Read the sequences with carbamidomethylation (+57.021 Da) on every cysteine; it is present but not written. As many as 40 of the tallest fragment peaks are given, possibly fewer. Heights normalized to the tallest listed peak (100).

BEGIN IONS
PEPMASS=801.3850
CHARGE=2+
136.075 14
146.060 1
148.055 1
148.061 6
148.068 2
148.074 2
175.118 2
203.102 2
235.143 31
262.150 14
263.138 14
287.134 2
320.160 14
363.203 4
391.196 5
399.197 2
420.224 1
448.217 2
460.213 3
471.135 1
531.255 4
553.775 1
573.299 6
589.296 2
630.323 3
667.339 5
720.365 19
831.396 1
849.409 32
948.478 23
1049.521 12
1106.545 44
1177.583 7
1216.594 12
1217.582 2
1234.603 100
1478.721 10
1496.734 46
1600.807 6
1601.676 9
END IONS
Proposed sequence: not identified
Neutral mass: 1600.755 Da

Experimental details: The analysed material came from Mus musculus. enzyme=trypsin. Spectra were acquired on Orbitrap Fusion Lumos. These are deconvoluted peaks, so an ion of higher charge, the precursor included, can appear at its 1+ m/z.